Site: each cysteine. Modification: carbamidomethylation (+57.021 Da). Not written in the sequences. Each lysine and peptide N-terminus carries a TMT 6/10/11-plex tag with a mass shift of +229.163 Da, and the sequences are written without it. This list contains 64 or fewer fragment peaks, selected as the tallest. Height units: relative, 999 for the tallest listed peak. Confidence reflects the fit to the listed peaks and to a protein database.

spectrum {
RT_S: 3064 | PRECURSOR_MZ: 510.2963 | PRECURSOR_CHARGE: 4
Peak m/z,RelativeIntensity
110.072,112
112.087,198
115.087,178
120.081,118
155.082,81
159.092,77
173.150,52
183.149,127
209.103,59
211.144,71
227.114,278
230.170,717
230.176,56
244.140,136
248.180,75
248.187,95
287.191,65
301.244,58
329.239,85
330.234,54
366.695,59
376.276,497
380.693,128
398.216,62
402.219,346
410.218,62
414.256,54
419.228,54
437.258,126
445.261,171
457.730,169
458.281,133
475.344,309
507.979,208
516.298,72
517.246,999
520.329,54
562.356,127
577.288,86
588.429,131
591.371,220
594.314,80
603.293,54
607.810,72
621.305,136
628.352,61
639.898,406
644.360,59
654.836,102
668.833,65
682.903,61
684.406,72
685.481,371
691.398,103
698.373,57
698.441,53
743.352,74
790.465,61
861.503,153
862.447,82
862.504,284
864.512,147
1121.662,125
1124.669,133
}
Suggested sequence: GDDSRPGPWRPLVK
Probability correct: 99%
Modified residues: only the fixed ones; Calculated mass: 2037.1525 Da; Intensity explained: 58%; Protein match: Eukaryotic translation initiation factor 3 subunit A (EIF3A, Q14152); Residues: 1161-1174; Protein's organism: Homo sapiens; Stretches of unproven order: S4-R5, P8-R10
Peak labels: 112.087 is imm. R-17 | 155.082 is internal PG | 159.092 is imm. W | 183.149 is internal PL-28 | 211.144 is internal PL | 230.170 is intact tag | 244.140 is internal SR | 287.191 is b1 | 376.276 is y1 | 380.693 is b5^2 | 398.216 is internal SRPG | 402.219 is b2 | 457.730 is b7^2 | 475.344 is y2 | 507.979 is y11^3 | 517.246 is b3 | 588.429 is y3 | 591.371 is y8^2 | 594.314 is internal PGPWR | 639.898 is y9^2 | 668.833 is b10-17^2 | 685.481 is y4 | 743.352 is b5-17

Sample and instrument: The sample derives from Homo sapiens. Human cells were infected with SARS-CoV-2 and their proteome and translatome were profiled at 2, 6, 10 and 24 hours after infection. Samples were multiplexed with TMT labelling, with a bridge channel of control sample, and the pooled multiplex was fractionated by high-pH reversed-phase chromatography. Protease: trypsin. Instrument used: Q Exactive HF. Fragmentation used: HCD.